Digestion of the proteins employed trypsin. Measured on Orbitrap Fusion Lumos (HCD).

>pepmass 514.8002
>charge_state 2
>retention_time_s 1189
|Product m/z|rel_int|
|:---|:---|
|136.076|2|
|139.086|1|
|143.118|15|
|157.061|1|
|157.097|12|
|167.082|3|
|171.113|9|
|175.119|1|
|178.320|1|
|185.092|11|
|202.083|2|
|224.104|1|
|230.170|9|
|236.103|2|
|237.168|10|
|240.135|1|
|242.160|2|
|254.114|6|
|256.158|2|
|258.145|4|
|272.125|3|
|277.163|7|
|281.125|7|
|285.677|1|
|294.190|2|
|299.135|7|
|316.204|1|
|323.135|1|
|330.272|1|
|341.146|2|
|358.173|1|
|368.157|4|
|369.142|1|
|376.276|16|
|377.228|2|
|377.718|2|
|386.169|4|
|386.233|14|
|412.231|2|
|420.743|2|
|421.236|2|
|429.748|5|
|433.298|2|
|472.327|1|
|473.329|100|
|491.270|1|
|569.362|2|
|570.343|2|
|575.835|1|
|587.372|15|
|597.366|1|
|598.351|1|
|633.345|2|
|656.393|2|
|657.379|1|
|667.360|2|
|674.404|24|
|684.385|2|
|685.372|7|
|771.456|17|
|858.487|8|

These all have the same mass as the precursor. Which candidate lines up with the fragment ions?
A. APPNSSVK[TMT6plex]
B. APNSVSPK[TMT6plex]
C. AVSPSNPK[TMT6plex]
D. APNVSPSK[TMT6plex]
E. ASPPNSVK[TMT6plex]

It's C: AVSPSNPK[TMT6plex]. Count the b and y ions that match: 1 for A, 2 for B, 10 for C, 1 for D and 1 for E.

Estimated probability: 99%
Peak identities:
| m/z | ion |
|---|---|
| 143.118 | a2 |
| 157.097 | internal-SP-CO |
| 167.082 | internal-SP-H2O |
| 171.113 | b2 |
| 185.092 | internal-SP |
| 202.083 | internal-SN |
| 230.170 | intact tag |
| 240.135 | b3-H2O |
| 254.114 | internal-SPS-H2O |
| 258.145 | b3 |
| 272.125 | internal-SPS |
| 281.125 | internal-PSN-H2O |
| 299.135 | internal-PSN |
| 376.276 | y1 |
| 377.228 | y5-H2O++ |
| 377.718 | y5-NH3++ |
| 386.169 | internal-SPSN |
| 386.233 | y5++ |
| 420.743 | y6-H2O++ |
| 421.236 | y6-NH3++ |
| 429.748 | y6++ |
| 473.329 | y2 |
| 569.362 | y3-H2O |
| 570.343 | y3-NH3 |
| 587.372 | y3 |
| 656.393 | y4-H2O |
| 657.379 | y4-NH3 |
| 674.404 | y4 |
| 771.456 | y5 |
| 858.487 | y6 |